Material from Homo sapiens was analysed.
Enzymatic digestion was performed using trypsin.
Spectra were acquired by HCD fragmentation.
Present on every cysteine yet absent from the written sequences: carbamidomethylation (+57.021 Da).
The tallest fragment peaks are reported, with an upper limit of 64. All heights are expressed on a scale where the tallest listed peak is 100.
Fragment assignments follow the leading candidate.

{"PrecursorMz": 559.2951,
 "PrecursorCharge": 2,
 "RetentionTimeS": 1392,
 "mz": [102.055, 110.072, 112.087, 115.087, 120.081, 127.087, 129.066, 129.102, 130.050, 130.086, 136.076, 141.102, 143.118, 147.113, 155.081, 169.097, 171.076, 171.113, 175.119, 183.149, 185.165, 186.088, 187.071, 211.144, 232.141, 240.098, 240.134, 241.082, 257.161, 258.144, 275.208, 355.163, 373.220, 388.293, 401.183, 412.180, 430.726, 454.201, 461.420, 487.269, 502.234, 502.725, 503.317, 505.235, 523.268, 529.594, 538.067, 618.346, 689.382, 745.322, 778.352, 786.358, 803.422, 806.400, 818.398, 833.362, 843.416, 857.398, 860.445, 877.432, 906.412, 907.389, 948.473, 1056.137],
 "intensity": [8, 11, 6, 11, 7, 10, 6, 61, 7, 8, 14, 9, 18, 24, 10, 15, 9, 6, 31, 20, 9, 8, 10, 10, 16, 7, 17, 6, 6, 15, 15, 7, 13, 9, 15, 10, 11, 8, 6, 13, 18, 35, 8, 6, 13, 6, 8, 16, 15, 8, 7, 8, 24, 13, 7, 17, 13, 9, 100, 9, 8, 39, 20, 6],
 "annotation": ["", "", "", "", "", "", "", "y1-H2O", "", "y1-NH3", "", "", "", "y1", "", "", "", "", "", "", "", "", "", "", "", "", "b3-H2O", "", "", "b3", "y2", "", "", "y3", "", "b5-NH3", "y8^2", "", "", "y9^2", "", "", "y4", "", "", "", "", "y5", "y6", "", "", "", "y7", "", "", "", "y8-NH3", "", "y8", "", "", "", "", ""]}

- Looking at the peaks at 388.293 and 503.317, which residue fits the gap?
  The gap is 115.024, which matches aspartate (D), residue mass 115.027.

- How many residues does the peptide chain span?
  The peptide has 11 residues.

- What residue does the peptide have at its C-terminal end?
  That is lysine (K).

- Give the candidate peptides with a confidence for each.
  1. SGIGNADDLKK | confident

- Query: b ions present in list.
  b3.